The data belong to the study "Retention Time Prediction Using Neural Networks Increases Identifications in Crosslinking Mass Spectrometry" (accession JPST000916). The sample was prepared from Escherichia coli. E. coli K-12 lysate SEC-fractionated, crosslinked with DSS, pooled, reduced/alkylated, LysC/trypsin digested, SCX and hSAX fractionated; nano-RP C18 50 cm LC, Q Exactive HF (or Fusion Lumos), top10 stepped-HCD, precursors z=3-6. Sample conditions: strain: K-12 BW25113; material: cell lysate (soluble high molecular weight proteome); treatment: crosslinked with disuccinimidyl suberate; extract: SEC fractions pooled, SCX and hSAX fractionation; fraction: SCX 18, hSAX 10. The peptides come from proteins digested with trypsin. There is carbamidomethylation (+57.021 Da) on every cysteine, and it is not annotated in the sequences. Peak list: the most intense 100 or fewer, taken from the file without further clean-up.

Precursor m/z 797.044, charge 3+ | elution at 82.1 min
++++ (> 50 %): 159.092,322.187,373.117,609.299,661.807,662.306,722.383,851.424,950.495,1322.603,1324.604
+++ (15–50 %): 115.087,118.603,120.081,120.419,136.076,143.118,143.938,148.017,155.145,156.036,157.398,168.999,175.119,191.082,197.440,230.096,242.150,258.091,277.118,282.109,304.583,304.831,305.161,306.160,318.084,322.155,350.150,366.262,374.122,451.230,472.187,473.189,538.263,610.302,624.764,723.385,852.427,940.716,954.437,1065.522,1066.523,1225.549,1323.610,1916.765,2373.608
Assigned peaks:
m/z 373.117: internal PCD
m/z 1322.603: y11
m/z 662.306: y11++ iso1
m/z 661.807: y11++
m/z 851.424: y7
m/z 159.092: Imm-W
m/z 609.299: y5
m/z 722.383: y6
m/z 322.187: y2
m/z 1324.604: b11
m/z 950.495: y8
m/z 852.427: y7 iso1
m/z 350.150: b2
m/z 230.096: internal PC-CO
m/z 136.076: Imm-Y
m/z 1225.549: y10
m/z 1066.523: y9 iso1
m/z 258.091: internal PC
m/z 175.119: y1
m/z 1065.522: y9
m/z 120.081: Imm-F
m/z 322.155: a2
m/z 305.161: y2-NH3
m/z 538.263: y4
m/z 1323.610: y11 iso1
m/z 277.118: internal FE
m/z 472.187: internal PCDV
m/z 723.385: y6 iso1
m/z 954.437: b8
m/z 451.230: y3
m/z 610.302: y5 iso1
m/z 242.150: internal LAG
m/z 374.122: internal PCD iso1
Hits: {"YWFESLAGIPCDVEIASEFR": "confident"}
Matched intensity: 76%
Source protein: Glutamine--fructose-6-phosphate aminotransferase [isomerizing] (glmS, Q8XEG2)
Protein positions: 313-332
Species: Escherichia coli